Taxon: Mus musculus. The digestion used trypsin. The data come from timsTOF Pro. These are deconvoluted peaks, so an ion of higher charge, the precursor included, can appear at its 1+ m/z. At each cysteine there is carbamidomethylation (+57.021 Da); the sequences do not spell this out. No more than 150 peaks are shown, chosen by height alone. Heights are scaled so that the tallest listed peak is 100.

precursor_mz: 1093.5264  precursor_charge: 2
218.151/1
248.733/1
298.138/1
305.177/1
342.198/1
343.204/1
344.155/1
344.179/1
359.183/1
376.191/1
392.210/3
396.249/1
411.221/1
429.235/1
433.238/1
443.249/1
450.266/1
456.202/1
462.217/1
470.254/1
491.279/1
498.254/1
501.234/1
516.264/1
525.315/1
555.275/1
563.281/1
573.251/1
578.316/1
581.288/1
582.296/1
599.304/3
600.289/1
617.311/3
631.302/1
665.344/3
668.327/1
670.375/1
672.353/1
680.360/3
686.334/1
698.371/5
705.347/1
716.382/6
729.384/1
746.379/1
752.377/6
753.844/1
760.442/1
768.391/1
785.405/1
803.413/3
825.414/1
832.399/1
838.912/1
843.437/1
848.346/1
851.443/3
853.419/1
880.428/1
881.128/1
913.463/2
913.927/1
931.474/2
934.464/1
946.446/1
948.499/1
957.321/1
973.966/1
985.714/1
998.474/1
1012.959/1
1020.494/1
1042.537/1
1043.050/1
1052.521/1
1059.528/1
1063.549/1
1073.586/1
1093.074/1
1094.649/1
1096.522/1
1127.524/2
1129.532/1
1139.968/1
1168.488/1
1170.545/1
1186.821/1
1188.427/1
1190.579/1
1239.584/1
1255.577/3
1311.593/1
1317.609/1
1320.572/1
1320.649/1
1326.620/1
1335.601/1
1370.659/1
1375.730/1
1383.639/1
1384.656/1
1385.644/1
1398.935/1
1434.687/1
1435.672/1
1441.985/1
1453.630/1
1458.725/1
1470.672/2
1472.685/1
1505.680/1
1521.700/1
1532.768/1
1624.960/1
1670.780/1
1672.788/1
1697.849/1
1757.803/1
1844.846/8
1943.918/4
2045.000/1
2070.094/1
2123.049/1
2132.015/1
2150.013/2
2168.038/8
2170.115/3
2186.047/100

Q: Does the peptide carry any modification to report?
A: Yes. Modification entry: oxidation on M13.

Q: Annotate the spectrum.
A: y2+ at 218.151, y3+ at 305.177, b3+ at 342.198, int. SGAQ at 344.155, y4+ at 392.210, b4-H2O+ at 411.221, b4+ at 429.235, y5+ at 491.279, b5-H2O+ at 498.254, b5+ at 516.264, y6+ at 578.316, b6-H2O+ at 599.304, b6+ at 617.311, y7+ at 665.344, b7-H2O+ at 698.371, b7+ at 716.382, y8+ at 752.377, b8-H2O+ at 785.405, b8+ at 803.413, y9+ at 851.443, b10-H2O+ at 913.463, y19-H2O++ at 913.927, b10+ at 931.474, y10+ at 998.474, y21-NH3++ at 1020.494, b11+ at 1059.528, y11+ at 1127.524, b12-H2O+ at 1170.545, y12+ at 1255.577, b13-H2O+ at 1317.609, y13+ at 1326.620, b13+ at 1335.601, y14+ at 1383.639, b14+ at 1434.687, y15-NH3+ at 1453.630, y15+ at 1470.672, b15+ at 1521.700, y17+ at 1670.780, y18+ at 1757.803, y19+ at 1844.846, y20+ at 1943.918, prec+ at 2186.047

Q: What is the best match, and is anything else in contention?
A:
- ELVSSTVSGAQEM(+15.99)VSSSVSSAK | high

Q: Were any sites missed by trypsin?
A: Count: 0.

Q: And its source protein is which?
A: Perilipin-3 (Plin3, Q9DBG5), residues 123 to 144.

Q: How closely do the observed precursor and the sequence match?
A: Using the theoretical m/z of 1093.5283, one obtains an error of -1.7 ppm.